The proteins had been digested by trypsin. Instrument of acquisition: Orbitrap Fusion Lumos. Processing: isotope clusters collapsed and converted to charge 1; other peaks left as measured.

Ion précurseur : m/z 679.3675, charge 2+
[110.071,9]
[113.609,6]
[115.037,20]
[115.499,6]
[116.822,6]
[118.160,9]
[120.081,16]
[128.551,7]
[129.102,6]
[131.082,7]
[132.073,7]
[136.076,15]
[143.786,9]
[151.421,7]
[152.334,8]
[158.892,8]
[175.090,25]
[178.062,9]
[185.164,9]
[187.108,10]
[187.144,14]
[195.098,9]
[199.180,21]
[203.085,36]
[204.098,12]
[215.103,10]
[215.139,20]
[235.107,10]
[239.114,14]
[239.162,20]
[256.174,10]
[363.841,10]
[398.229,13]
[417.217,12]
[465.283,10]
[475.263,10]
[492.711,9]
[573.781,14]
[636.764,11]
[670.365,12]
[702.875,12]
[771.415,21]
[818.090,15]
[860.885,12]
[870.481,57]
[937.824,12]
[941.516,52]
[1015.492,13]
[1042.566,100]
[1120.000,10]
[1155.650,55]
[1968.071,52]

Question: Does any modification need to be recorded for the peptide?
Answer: Yes, record a heavy SILAC label on K12.

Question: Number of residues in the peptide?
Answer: A total of 12 residues.

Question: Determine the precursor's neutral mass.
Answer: By the relation M = (m/z − 1.00728) × 2, M is 1356.720 Da.

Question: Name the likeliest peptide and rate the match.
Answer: AMLTAVDWTLTK(+8), confident, 99%

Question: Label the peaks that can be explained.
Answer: 256.174 is y2 +TK(+8), 771.415 is y6, 870.481 is y7 +V, 941.516 is y8 +A, 1042.566 is y9 +T, 1155.650 is y10 +L, 203.085 is b2 +AM, 417.217 is b4 +LT, 175.090 is a2, 670.365 is p-H2O++, 187.108 is int(VD-CO), 187.144 is int(LT-CO), 215.103 is int(VD), 215.139 is int(LT)

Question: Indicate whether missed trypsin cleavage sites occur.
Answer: None were missed.

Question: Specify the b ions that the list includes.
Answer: b2 and b4.

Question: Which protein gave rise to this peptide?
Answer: Endoplasmic reticulum transmembrane helix translocase (ATP13A1, Q9HD20), residues 593 to 604.